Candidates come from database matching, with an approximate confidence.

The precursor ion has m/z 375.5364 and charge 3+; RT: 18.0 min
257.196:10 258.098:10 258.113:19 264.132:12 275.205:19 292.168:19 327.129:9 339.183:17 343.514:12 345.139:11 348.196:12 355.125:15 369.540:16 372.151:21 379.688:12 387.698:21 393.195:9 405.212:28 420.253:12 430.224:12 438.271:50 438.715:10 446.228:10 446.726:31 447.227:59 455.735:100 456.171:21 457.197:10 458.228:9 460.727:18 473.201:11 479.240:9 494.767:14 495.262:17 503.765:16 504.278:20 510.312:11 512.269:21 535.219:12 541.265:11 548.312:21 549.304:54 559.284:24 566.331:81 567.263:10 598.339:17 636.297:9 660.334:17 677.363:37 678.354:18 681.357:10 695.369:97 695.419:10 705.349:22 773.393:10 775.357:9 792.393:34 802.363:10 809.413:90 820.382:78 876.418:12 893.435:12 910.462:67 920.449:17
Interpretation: TLTNEQYKK
Estimated confidence: 99%
Error: +0.0 ppm | Share of listed intensity explained: 63% | Bonds covered: 7 of 8 | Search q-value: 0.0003 | Precursor neutral mass: 1123.587 Da
Ion assignments: 257.196 y2-H2O, 275.205 y2, 292.168 int. YK, 327.129 int. TNE-H2O, 339.183 y5-H2O++, 345.139 int. TNE, 348.196 y5++, 369.540 precursor-H2O+++, 372.151 int. NEQ, 405.212 y6++, 430.224 b4, 438.271 y3, 446.726 y7-H2O++, 447.227 y7-NH3++, 455.735 y7++, 473.201 int. TNEQ, 503.765 y8-NH3++, 512.269 y8++, 541.265 b5-H2O, 549.304 y4-NH3, 566.331 y4, 677.363 y5-H2O, 678.354 y5-NH3, 695.369 y5, 792.393 y6-NH3, 809.413 y6, 893.435 y7-NH3, 910.462 y7

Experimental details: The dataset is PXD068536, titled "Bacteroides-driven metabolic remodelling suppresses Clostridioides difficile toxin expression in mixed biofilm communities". Sample from Phocaeicola dorei CL02T00C15. Sample conditions: strain: CL02T00C15; medium: SAB+ broth. Protein digestion was performed with trypsin. The measurements were made on timsTOF Pro.